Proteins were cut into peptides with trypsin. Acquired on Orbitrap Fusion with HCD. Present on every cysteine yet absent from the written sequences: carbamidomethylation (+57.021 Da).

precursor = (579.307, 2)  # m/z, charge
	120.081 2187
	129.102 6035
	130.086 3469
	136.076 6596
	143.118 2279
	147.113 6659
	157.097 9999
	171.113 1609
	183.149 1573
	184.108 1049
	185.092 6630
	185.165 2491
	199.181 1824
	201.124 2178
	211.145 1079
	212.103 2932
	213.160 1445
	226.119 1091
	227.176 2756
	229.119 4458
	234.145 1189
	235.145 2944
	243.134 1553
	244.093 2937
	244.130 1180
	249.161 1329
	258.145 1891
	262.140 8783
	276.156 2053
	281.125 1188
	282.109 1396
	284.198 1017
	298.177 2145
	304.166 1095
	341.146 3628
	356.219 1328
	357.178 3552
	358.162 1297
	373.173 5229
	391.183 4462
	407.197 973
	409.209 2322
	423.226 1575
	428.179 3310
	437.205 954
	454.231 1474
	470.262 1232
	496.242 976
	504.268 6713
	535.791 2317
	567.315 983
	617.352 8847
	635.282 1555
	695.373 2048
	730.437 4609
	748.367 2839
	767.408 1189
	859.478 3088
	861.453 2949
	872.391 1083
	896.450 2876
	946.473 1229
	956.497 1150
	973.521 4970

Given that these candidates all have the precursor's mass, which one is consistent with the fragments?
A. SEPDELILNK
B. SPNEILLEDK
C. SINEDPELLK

Answer: B
Matched fragment ions of the b and y series: 2 for A, 11 for B and 3 for C.

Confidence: 99%
Fragment assignments: 129.102 y1-18; 130.086 y1-17; 147.113 y1; 157.097 a2; 184.108 internal PN-28; 185.092 b2; 199.181 internal IL-28; 212.103 internal PN; 227.176 internal IL; 243.134 internal EI; 244.093 internal NE; 244.130 y2-18; 262.140 y2; 281.125 b3-18; 282.109 b3-17; 341.146 internal PNE; 356.219 internal EIL; 357.178 internal NEI; 358.162 internal LED; 373.173 y3-18; 391.183 y3; 428.179 b4; 454.231 internal PNEI; 470.262 internal NEIL; 504.268 y4; 535.791 y9(2+); 567.315 internal PNEIL; 617.352 y5; 730.437 y6; 859.478 y7; 956.497 y8-17; 973.521 y8